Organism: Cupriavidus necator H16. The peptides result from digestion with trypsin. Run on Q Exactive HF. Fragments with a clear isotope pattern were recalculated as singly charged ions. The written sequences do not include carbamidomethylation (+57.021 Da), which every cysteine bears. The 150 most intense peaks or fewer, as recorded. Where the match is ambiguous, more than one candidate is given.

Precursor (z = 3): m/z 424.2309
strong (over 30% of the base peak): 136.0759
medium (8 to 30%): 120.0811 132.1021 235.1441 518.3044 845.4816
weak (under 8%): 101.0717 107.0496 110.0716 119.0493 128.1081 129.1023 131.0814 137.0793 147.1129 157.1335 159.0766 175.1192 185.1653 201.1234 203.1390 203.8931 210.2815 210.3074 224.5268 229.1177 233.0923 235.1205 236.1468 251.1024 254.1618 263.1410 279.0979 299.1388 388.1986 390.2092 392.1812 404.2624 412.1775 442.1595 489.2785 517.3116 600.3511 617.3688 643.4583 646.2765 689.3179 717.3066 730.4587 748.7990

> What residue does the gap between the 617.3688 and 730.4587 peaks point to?
Observed difference: 113.0899. Matching residue: leucine or isoleucine (L/I). Residue mass: 113.0841.

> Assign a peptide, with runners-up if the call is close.
VYYDLVNTRK (near certain)

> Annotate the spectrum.
m/z 129.1023: y1-H2O
m/z 136.0759: imm. Y
m/z 137.0793: imm. Y isotope
m/z 147.1129: y1
m/z 201.1234: internal DL-CO
m/z 229.1177: internal DL
m/z 235.1441: a2
m/z 236.1468: a2 isotope
m/z 251.1024: internal YD-CO
m/z 263.1410: b2
m/z 279.0979: internal YD
m/z 392.1812: internal YDL
m/z 404.2624: y3
m/z 442.1595: internal YYD
m/z 518.3044: y4
m/z 600.3511: y5-NH3
m/z 617.3688: y5
m/z 730.4587: y6
m/z 845.4816: y7